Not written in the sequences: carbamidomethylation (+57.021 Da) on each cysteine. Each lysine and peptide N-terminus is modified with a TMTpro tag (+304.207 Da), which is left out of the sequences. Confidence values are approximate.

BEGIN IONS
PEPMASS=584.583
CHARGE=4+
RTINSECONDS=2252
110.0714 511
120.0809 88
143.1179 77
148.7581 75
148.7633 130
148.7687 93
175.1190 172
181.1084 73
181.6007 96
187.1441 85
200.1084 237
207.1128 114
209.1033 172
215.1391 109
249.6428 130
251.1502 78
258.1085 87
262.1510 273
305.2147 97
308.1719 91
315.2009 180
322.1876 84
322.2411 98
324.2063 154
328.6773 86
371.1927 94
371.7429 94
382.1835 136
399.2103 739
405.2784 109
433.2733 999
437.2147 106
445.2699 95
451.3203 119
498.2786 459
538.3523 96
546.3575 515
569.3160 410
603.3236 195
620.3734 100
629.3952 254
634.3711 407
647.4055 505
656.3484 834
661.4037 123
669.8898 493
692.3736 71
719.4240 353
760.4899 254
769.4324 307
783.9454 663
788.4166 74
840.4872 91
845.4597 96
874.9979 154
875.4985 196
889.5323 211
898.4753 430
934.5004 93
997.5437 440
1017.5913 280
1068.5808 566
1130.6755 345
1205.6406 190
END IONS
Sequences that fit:
- QLTLEQLHAVEISAVHSR 99%
PTMs: only the fixed ones | Calculated mass: 2334.2980 Da | Backbone bonds with an ion: 17 of 17 | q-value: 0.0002 | Organism: Mus musculus | Neutral mass: 2334.303 Da | Order not fixed by the main ion series: none
Assignments:
- y1, 175.1190
- y2, 262.1510
- y3, 399.2103
- y3^2, 200.1084
- y4, 498.2786
- y4^2, 249.6428
- y5, 569.3160
- y6, 656.3484
- y6^2, 328.6773
- y7, 769.4324
- y8, 898.4753
- y9, 997.5437
- y10, 1068.5808
- y11, 1205.6406
- y11^2, 603.3236
- y14^2, 788.4166
- b1, 433.2733
- b2, 546.3575
- b3, 647.4055
- b4, 760.4899
- b5, 889.5323
- b6, 1017.5913
- b7, 1130.6755
- b8^2, 634.3711
- b9^2, 669.8898
- b10^2, 719.4240
- b11^2, 783.9454
- b12^2, 840.4872
- y3-NH3, 382.1835
- b3-H2O, 629.3952
- b13-H2O^2, 874.9979
- a1, 405.2784
- int HA-CO, 181.1084
- int LT-CO, 187.1441
- int HA, 209.1033
- int LT, 215.1391
- int LH, 251.1502
- int EQ, 258.1085
- int HAV, 308.1719
- int LHA, 322.1876
- int LEQ, 371.1927
- int HAVE, 437.2147
- imm(H), 110.0714
- intact tag, 305.2147
- b13-H2O^2 iso1, 875.4985

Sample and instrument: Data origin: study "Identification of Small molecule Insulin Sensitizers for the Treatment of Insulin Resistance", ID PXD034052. The origin of the sample is Mus musculus. The peptides come from proteins digested with trypsin. Instrument: Orbitrap Eclipse; fragmentation: HCD.